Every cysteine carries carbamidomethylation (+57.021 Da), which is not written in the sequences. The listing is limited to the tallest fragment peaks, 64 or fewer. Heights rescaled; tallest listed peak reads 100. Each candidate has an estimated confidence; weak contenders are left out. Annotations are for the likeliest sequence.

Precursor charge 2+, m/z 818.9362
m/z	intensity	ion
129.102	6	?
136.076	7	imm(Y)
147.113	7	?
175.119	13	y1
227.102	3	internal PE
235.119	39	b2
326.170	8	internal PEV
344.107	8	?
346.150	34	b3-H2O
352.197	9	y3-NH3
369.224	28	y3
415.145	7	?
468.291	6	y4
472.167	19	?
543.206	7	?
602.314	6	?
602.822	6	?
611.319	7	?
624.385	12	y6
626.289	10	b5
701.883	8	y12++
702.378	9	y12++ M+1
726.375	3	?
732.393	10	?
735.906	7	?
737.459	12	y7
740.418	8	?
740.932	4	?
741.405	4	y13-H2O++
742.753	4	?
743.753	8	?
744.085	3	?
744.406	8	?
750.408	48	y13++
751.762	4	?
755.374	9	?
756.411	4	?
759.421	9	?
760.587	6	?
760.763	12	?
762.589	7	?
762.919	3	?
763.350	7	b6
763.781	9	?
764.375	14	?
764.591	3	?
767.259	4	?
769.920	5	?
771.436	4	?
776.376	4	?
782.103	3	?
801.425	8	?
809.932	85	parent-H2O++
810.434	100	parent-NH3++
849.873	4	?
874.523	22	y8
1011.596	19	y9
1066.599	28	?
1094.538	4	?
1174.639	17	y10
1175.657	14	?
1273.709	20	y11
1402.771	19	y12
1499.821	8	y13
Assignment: HPEVYHHLGVVPPR - secure, 99%
Elemental formula: C76H113N23O18; Theoretical neutral mass: 1635.8634 Da; Precursor mass error: -3.4 ppm; Order not fixed by the main ion series: G9-V10

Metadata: The analysed material came from Homo sapiens. Experimental condition: run type: fraction series; strain: HEK293; material: cells; dose: 250 µg peptide; fraction: 06. The proteins were cleaved with trypsin. For these spectra the fragmentation method was HCD.